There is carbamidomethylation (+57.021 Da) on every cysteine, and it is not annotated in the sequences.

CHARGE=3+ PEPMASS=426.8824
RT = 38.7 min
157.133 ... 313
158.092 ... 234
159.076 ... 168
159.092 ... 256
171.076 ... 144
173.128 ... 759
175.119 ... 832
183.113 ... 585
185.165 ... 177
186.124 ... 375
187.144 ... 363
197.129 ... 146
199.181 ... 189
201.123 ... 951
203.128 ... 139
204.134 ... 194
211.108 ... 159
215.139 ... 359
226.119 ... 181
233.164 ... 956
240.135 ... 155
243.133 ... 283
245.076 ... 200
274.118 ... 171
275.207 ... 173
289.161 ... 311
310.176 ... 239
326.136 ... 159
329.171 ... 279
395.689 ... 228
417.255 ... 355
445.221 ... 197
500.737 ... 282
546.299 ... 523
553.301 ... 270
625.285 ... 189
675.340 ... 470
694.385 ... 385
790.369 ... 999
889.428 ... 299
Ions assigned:
158.092  y1-NH3
175.119  y1
215.139  internal IE-CO
233.164  a2
243.133  internal IE
245.076  internal DE
289.161  y2
329.171  y5-H2O^2+
395.689  y6^2+
417.255  y3
445.221  y7^2+
500.737  y8-H2O^2+
546.299  y4
675.340  y5
790.369  y6
889.428  y7
Candidate sequences:
1. FIEVDEEKNR	0.99
Modifications: none | Molecular formula: C55H87N15O20 | Calculated monoisotopic mass: 1277.6252 Da | Mass error: +0.1 ppm | Intensity explained: 50% | Order not fixed by the main ion series: F1-E3

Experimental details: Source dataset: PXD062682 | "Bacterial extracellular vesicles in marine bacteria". Conditions of this sample: organism: marine metagenome; setting: surface seawater, about 6 m depth, South Pacific Ocean. The peptides come from proteins digested with trypsin. Instrument: Q Exactive HF, HCD.